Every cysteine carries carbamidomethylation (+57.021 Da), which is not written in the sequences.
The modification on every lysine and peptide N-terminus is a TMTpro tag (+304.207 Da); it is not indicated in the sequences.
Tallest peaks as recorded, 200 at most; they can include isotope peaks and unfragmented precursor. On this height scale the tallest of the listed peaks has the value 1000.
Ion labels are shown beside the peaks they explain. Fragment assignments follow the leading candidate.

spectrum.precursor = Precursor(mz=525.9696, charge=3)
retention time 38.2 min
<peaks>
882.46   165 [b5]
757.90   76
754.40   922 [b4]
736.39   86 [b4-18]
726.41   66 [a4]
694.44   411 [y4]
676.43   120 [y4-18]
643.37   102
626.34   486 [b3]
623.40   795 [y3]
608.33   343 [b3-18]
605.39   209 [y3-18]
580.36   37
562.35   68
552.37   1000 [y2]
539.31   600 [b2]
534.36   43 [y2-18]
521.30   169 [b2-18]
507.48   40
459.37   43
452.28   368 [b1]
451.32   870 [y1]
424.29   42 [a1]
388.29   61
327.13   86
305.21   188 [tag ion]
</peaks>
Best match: FSSQQAATK
Chance of being right: 0.99
Other possibilities: none
Molecular formula: C57[13C]14H116N14[15N]4O21; Calculated mass: 1574.8914 Da; Precursor mass error: -2.8 ppm; Backbone bonds with an ion: 8 of 8; From protein: PC4 and SFRS1-interacting protein (PSIP1, O75475); Protein positions: 92-100; Measured neutral mass: 1574.887 Da; Order not shown by the fragments: none

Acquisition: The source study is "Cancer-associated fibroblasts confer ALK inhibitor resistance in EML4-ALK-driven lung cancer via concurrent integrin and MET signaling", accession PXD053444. Sampled organism(s): Homo sapiens. Conditions of this sample: run type: fraction series; extract: whole proteome (no phospho-enrichment); tmt channels: vehicle (DMSO) or ALK inhibitor (AL1), monoculture or coculture with fibroblasts, 4 replicates each; fraction: 19. Protease: trypsin. What were the spectra measured on? Q Exactive.